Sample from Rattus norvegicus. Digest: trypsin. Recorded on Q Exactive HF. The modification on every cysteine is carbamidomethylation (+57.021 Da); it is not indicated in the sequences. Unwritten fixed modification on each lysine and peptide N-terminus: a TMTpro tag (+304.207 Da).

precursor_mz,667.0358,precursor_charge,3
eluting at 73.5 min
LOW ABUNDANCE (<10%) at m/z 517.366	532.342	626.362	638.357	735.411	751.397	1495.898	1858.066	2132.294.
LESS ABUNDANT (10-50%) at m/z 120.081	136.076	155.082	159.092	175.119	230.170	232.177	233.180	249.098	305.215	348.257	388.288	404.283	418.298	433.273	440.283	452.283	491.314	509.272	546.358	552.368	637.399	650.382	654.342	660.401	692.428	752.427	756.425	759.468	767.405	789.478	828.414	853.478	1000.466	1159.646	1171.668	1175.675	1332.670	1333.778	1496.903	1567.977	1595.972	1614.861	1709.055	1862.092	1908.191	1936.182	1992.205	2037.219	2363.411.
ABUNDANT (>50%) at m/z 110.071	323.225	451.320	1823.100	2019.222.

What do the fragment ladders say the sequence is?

Precursor at m/z 667.0358 and 3+, hence neutral mass 1998.086 Da.

y series, reading in from the C-terminus, initial value water plus a proton (19.018):
y1 451.320: +432.302 = K(+304.21)
y2 637.399: +186.079 = W
y3 752.427: +115.028 = D
End of the y ladder to MH+: 1246.67 = a gap, not read here

b ladder as read from the N-terminus, with a proton (1.007) as the base:
b1 433.273: +432.266 = Q with the terminal +304.21
b2 546.358: +113.085 = L/I
b3 660.401: +114.043 = N
b4 759.468: +99.067 = V

b 759.468 plus y 752.427 differs from the neutral mass plus two protons by 488.21 = a gap, not read here

Sequence with mass gaps: QLNV[gap 488.21]DWK. L is written for L/I.

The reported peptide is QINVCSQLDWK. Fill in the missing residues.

- C(+57.02)SQL: calculated 488.205, observed 488.21
The whole peptide comes to 1998.085 Da, against 1998.086 measured.

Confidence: very high
Peak identities: 451.320 [y1 +K], 637.399 [y2 +W], 752.427 [y3 +D], 433.273 [b1 +Q], 546.358 [b2 +I], 660.401 [b3 +N], 759.468 [b4 +V], 159.092 [immonium W], 305.215 [tag ion]